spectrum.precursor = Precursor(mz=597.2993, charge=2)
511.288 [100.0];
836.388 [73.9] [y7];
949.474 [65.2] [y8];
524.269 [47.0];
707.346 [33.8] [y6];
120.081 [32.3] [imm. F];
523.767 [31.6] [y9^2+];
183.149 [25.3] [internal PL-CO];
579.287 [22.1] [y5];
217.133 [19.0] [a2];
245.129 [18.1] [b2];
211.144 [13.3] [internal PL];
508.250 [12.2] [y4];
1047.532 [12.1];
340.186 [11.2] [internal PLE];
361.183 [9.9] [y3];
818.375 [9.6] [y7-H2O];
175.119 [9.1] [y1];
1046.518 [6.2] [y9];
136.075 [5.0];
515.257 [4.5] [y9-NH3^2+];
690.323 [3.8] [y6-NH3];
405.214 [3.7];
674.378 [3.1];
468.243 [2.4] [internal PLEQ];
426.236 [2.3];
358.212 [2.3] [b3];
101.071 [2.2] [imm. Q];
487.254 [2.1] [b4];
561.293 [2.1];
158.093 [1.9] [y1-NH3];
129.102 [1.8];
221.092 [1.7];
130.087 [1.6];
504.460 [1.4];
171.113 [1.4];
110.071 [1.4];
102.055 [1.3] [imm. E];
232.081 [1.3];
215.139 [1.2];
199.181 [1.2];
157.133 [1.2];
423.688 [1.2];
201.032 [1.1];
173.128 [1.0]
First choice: FPLEQAFGER
P(correct): 0.99
Matched intensity: 68%
Source protein: Dynein, axonemal, heavy chain 3, isoform D (Dnah3, Q9VZ77)
Protein's organism: Drosophila melanogaster

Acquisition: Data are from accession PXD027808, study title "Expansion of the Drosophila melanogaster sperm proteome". In terms of species, the sample is from Drosophila melanogaster. Sample details: strain: w1118; material: sperm from seminal vesicles; time: 7 days old; medium: cornmeal medium. The digesting enzyme was trypsin. Source instrument: Q Exactive.